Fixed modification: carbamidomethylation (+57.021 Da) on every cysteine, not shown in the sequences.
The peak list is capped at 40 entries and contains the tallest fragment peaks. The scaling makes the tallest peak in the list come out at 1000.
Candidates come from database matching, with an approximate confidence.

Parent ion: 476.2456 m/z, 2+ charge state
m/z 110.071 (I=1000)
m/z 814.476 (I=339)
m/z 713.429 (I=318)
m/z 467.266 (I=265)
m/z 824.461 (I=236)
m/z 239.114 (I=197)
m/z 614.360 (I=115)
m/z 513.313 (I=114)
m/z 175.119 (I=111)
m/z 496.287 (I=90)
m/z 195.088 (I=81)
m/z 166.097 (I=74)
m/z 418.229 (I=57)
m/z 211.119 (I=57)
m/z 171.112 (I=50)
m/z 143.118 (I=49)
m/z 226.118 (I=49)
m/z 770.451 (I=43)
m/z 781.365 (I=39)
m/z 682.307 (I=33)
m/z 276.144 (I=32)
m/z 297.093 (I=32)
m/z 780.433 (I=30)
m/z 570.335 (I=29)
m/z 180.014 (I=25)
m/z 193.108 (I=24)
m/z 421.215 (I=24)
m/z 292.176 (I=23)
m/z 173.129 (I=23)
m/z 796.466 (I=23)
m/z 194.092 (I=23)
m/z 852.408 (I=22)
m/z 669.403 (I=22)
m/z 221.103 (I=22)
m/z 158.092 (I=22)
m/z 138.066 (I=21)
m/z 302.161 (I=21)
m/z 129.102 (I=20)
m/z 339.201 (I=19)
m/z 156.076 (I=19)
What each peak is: 418.229 (y4), 682.307 (y6 +TM(diox)), 852.408 (y8 +AV), 171.112 (b2 +VA), 129.102 (y1-H2O), 143.118 (a2)
Leading candidate: VAVTM(diox)PSSK
Probability correct: 40%
Alternatives: none
Measured neutral mass: 950.477 Da

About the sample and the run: The enzyme used for digestion was trypsin. Setup: Q Exactive, HCD.